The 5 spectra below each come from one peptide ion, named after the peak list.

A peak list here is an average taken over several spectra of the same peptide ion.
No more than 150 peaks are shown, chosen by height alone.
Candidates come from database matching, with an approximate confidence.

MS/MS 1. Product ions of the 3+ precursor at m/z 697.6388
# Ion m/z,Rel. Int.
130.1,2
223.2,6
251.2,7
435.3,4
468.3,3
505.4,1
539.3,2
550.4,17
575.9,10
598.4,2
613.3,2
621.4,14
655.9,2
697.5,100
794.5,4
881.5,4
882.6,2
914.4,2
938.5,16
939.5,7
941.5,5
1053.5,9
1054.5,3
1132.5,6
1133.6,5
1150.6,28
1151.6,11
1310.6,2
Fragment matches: 223.2 a(2); 251.2 b(2); 435.3 b(4); 550.4 b(5); 575.9 y(10)^2; 621.4 b(6); 655.9 y(11)^2; 794.5 y(6); 881.5 y(7); 882.6 y(7) 13C; 938.5 y(8); 939.5 y(8) 13C; 941.5 b(8); 1053.5 y(9); 1054.5 y(9) 13C; 1132.5 y(10)-H2O; 1150.6 y(10); 1151.6 y(10) 13C; 1310.6 y(11)
What it could be:
#1 HILADAC(cam)C(cam)PDGSQQSEFR (0.99)
Bond coverage: 10 of 17

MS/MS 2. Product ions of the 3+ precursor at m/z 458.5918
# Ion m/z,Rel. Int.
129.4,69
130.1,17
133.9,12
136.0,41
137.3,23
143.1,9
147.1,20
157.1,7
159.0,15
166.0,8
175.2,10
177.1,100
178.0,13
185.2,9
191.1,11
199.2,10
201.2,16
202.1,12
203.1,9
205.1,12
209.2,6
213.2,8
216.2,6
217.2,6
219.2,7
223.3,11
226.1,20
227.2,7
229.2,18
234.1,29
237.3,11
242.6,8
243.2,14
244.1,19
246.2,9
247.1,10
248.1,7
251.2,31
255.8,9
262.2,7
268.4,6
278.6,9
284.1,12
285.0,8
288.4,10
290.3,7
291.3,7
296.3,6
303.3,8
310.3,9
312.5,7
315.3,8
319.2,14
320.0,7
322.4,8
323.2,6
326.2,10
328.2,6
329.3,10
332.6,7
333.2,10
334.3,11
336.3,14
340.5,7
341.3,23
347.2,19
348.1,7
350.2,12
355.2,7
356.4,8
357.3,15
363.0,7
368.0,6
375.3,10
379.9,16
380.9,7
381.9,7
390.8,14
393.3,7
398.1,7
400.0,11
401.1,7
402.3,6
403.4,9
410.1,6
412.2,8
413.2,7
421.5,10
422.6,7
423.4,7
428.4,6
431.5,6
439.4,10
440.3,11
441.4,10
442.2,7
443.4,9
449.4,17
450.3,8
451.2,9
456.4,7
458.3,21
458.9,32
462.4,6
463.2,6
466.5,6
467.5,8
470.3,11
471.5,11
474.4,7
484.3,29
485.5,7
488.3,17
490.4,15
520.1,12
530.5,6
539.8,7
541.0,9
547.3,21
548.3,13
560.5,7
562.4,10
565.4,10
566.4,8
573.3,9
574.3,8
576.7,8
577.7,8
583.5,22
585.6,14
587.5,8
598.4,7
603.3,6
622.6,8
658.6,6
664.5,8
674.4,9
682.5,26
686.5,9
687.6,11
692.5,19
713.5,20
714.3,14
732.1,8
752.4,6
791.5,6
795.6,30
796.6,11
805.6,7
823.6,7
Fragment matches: 147.1 y(1); 177.1 a(2); 205.1 b(2); 216.2 y(2)-H2O; 234.1 y(2); 329.3 y(3)-H2O; 347.2 y(3); 451.2 b(4); 484.3 y(4); 565.4 y(5)-H2O; 585.6 y(10)^2; 682.5 y(6); 692.5 b(6); 791.5 b(7); 795.6 y(7); 796.6 y(7) 13C
What it could be:
#1 GFMDKLVVHLSK (0.99)
Bond coverage: 9 of 11
Species: Zea mays

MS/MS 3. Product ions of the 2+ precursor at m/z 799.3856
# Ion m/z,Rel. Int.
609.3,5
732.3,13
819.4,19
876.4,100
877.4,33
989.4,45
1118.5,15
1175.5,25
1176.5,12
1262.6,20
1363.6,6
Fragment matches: 609.3 b(6); 732.3 y(6); 819.4 y(7); 876.4 y(8); 877.4 y(8) 13C; 989.4 y(9); 1118.5 y(10); 1175.5 y(11); 1176.5 y(11) 13C; 1262.6 y(12); 1363.6 y(13)
What it could be:
#1 FSTSGEIGSANIVC(cam)R (0.99)
Bond coverage: 8 of 14
Species: Zea mays

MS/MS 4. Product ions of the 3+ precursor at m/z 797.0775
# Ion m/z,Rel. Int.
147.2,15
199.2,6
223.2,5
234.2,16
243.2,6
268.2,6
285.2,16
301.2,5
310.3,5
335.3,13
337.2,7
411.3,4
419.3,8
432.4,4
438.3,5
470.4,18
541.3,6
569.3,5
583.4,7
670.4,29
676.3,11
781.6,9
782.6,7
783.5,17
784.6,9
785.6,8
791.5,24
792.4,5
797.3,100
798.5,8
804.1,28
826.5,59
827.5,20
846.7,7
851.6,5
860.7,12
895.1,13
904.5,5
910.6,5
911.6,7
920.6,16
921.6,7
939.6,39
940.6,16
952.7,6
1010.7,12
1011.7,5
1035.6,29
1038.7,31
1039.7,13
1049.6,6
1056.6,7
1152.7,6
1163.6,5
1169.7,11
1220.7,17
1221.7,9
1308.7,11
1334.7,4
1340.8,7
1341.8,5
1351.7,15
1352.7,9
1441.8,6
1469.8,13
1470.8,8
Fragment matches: 147.2 y(1); 234.2 y(2); 310.3 b(3)-NH3; 335.3 y(3); 419.3 y(4)-NH3; 438.3 b(4)-NH3; 470.4 b(8)^2; 583.4 y(5); 670.4 y(6); 676.3 y(12)^2; 783.5 y(7); 784.6 y(7) 13C; 791.5 precursor-H2O^3; 804.1 b(14)^2; 826.5 b(7); 827.5 b(7) 13C; 851.6 b(15)-H2O^2; 860.7 b(15)^2; 895.1 b(16)-H2O^2 or y(16)-NH3^2; 911.6 a(8); 920.6 y(8); 939.6 b(8); 940.6 b(8) 13C; 1010.7 a(9); 1038.7 b(9); 1039.7 b(9) 13C; 1049.6 y(9); 1152.7 b(10)-NH3; 1163.6 y(10); 1169.7 b(10); 1220.7 y(11); 1221.7 y(11) 13C; 1334.7 y(12)-NH3; 1340.8 b(12); 1341.8 b(12) 13C; 1351.7 y(12); 1352.7 y(12) 13C; 1469.8 b(13); 1470.8 b(13) 13C
What it could be:
#1 IGRQELEIVMGNEHISFTTSK (0.99)
Bond coverage: 13 of 20

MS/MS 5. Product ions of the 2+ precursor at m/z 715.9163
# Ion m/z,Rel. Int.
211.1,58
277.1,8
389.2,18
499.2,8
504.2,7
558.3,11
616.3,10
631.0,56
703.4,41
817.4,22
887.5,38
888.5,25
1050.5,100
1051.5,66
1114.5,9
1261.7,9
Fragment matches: 389.2 y(3); 616.3 y(5); 631.0 y(11)^2; 703.4 y(6); 887.5 y(8); 888.5 y(8) 13C; 1050.5 y(9); 1051.5 y(9) 13C
What it could be:
#1 GIPIYAISQVLEK (0.99)
Bond coverage: 6 of 12

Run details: In terms of species, the sample is from Zea mays. The technique used to fragment the peptides was HCD. Fragment m/z values are accurate only to about 0.5.